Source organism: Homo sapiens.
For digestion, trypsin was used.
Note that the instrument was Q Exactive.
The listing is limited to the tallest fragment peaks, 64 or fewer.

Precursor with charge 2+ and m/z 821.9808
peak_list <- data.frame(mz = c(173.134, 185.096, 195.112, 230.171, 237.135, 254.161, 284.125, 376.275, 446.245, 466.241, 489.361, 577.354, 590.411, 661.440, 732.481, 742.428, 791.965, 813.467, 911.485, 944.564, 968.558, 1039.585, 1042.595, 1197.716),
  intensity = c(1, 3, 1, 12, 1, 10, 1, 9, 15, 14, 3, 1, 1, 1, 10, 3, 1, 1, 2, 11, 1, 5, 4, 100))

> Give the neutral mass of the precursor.
With 1.00728 as the proton mass, (m/z − 1.00728) × 2 = 1641.947 Da.

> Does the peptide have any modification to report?
Yep: a TMT 6/10/11-plex tag on the N-terminus and a TMT 6/10/11-plex tag on K11.

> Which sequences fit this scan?
[TMT6plex]-TDPRPDAATIK[TMT6plex] (0.99)

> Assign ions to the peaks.
376.275 y1, 489.361 y2, 590.411 y3, 661.440 y4, 732.481 y5, 944.564 y7, 1197.716 y9, 446.245 b2, 911.485 b6, 813.467 parent-NH3^2, 254.161 PR internal, 284.125 PDA internal, 466.241 DPRP internal, 230.171 tag ion

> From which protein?
Tripeptidyl-peptidase 2 (TPP2, P29144), residues 1100 to 1110.

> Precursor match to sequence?
Against the calculated m/z of 821.9801, the error is +0.9 ppm.